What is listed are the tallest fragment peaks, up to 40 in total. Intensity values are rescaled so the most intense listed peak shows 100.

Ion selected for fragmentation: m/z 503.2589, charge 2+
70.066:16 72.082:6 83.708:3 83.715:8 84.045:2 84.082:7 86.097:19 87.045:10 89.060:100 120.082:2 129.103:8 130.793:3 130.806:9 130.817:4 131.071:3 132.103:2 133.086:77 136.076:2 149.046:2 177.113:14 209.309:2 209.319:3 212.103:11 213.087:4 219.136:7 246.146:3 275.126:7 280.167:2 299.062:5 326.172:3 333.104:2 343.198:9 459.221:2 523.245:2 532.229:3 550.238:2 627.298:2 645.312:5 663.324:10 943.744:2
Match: HHSTSLPNL
Chance of being right: 0.99
Molecular formula: C43H68N14O14
Monoisotopic mass: 1004.5039 Da
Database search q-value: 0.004
Precursor neutral mass: 1004.503 Da
Residues whose order the peaks leave open: S3-S5
Fragment matches: 86.097 [immonium L/I] | 70.066 [immonium P] | 663.324 [b(6)] | 343.198 [y(3)] | 275.126 [b(2)] | 645.312 [b(6)-H2O] | 326.172 [y(3)-NH3] | 246.146 [y(2)] | 532.229 [b(5)-H2O] | 550.238 [b(5)] | 132.103 [y(1)]

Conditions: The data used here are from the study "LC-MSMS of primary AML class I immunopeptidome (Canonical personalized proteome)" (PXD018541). The sample material stems from Homo sapiens. Sample details: material: leukemic blasts; clinical group: acute myeloid leukemia; extract: MHC class I peptides. Protease digestion: not performed. The mass spectrometer was Q Exactive HF.